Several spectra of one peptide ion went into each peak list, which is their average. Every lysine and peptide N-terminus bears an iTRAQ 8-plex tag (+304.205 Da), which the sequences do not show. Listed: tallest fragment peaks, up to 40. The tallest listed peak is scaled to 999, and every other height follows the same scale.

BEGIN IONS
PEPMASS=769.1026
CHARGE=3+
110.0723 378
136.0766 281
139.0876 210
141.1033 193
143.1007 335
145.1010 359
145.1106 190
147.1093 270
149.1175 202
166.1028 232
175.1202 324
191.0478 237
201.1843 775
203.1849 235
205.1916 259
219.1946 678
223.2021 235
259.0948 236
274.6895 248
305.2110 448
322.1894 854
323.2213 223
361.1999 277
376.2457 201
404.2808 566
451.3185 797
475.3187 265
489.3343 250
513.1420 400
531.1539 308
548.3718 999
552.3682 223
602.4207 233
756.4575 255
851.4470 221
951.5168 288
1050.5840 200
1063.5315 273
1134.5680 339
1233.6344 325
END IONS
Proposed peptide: ALLN(+0.98)SM(+15.99)VIGVTEGFTK (confidence 99%)
Mods: deamidation on N4 and oxidation on M6
Chemical formula: C89[13C]14H173N23[15N]2O31S
Bond coverage: 8 of 15
Protein match: Large ribosomal subunit protein uL6 (rplF, P0AG55)
Organism: Escherichia coli
Order not fixed by the main ion series: N4-M6, I8-E12, G13-F14
Peak assignments:
451.3185  y1
305.2110  whole tag
951.5168  b6
756.4575  y4
489.3343  b2
602.4207  b3
552.3682  y2
376.2457  b1
1050.5840  b7

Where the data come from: The sample was obtained from Escherichia coli. Fragmentation: HCD.